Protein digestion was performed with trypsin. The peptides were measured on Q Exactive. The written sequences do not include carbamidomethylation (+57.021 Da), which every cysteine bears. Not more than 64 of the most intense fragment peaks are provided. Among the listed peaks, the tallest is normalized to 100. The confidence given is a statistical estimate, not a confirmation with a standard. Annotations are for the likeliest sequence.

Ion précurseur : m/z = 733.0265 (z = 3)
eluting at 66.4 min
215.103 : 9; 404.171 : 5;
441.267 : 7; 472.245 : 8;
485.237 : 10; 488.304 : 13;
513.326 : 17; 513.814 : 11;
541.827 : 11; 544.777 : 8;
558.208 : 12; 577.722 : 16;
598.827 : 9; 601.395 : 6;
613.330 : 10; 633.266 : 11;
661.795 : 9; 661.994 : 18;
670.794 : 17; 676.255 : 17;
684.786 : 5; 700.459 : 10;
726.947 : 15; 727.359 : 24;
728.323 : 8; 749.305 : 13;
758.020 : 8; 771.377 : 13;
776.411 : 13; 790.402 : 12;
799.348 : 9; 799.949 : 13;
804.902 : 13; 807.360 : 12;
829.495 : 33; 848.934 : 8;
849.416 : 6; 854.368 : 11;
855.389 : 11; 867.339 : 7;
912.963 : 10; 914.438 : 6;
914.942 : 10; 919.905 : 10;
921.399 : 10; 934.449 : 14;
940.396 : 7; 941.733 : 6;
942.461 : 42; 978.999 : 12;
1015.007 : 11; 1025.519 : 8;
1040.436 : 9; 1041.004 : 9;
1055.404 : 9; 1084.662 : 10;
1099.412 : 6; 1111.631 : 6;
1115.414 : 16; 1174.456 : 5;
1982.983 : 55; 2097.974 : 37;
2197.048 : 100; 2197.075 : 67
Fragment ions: {"y4": 488.30, "y5 +L": 601.40, "y6 +V": 700.46, "y7 +E": 829.50, "y10(2+) +GPV": 541.83, "y15(2+)": 804.90, "y18(2+) +GMS": 942.46, "y19 +V": 1982.98, "y20 +D": 2097.97, "b2 +VD": 215.10, "b11": 1115.41, "b11(2+)": 558.21, "b14(2+) +GPV": 684.79, "b15(2+) +E": 749.31, "b17(2+) +VL": 855.39, "b18(2+) +E": 919.91, "y20-NH3(2+)": 1041.00, "b12-H2O(2+)": 577.72, "p-NH3(3+)": 727.36, "p": 2197.05, "internal-VEVL": 441.27}
Interpretation: VDVGMSHGCGDGPVEVLEVLK 99%
PTMs: only the fixed ones
Protein match: Calcineurin-like phosphoesterase domain-containing protein (CHLRE_17g718800v5, A0A2K3CQ45)
Position in protein: 342-362
Species: Chlamydomonas reinhardtii